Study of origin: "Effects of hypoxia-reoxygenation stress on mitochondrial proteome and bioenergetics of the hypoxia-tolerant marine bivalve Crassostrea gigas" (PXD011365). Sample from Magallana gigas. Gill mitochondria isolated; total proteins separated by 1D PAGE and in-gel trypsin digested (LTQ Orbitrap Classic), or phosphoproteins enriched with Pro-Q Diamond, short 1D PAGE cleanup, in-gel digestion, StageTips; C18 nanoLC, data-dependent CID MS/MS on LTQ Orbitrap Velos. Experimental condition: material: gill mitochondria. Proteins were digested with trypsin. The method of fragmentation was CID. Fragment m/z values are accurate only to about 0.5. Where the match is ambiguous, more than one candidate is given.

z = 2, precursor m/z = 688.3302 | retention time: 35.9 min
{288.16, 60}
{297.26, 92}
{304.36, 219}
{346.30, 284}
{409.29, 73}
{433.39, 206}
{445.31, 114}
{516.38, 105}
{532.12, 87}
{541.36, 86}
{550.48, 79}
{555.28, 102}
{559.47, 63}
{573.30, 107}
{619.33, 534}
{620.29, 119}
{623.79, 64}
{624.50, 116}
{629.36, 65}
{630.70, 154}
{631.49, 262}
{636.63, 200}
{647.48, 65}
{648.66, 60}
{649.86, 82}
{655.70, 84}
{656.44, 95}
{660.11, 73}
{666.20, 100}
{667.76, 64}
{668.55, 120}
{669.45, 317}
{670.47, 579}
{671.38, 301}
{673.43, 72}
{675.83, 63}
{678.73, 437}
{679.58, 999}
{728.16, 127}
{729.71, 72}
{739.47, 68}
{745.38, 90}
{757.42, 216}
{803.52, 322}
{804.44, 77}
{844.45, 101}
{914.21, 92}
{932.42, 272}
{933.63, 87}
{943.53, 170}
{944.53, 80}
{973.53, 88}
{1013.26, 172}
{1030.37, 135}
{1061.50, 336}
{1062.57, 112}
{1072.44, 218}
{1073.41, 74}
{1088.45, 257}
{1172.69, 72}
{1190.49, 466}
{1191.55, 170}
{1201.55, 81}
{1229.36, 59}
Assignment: WTDENVDAVAQK (99%)
Mods: none; Chemical formula: C59H90N16O22; Precursor mass error: +3.1 ppm; Matched intensity: 28%; Neutral mass: 1374.646 Da; Order not shown by the fragments: W1-T2, N5-V6, A10-Q11
Peak labels:
* 288.16 = b2
* 346.30 = y3
* 445.31 = y4
* 516.38 = y5
* 532.12 = b4
* 629.36 = b5-17
* 631.49 = y6
* 679.58 = parent-18^2
* 728.16 = b6-17
* 745.38 = b6
* 844.45 = y8
* 914.21 = b8-17
* 973.53 = y9
* 1030.37 = b9
* 1088.45 = y10
* 1172.69 = y11-17
* 1229.36 = b11